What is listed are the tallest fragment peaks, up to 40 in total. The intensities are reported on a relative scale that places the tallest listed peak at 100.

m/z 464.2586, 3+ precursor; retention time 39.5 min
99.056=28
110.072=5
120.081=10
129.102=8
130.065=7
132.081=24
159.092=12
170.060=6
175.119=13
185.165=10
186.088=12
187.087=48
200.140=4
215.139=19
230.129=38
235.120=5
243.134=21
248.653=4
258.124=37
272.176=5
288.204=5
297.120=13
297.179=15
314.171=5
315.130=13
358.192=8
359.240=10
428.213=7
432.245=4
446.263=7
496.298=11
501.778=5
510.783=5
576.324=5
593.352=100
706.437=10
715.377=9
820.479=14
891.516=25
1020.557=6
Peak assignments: {"y1": 175.119, "y2": 288.204, "y3": 359.240, "y4": 496.298, "y4++": 248.653, "y5": 593.352, "y5++": 297.179, "y6": 706.437, "y7": 820.479, "y8": 891.516, "y8++": 446.263, "y9": 1020.557, "y9++": 510.783, "b2": 258.124, "y5-NH3": 576.324, "y9-H2O++": 501.778, "a2": 230.129, "int. AN": 186.088, "int. LE-CO": 215.139, "int. PH": 235.120, "int. LE": 243.134, "int. EAN-H2O": 297.120, "int. LEA": 314.171, "int. EAN": 315.130, "int. LEAN": 428.213, "imm(H)": 110.072, "imm(W)": 159.092}
Sequences that fit:
  AWLEANLPHALR [very strong, 99%]
Calculated mass: 1389.7517 Da
Error: +1.6 ppm
Matched intensity: 71%
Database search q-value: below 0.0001
Precursor neutral mass: 1389.754 Da
Stretches of unproven order: A1-W2

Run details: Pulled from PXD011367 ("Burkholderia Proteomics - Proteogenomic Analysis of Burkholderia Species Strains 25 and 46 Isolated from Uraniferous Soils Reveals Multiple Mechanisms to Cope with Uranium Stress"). Sample species: Burkholderia sp. H5.7(2011). Sample conditions: strain: SRS-46; genome: SAMN08567954; material: cells; treatment: untreated (no uranium); dose: 0 µM uranium; time: 1 day; medium: 4 M medium with 0.04% yeast extract. Peptides were generated by digestion with trypsin. Data were collected on Q Exactive.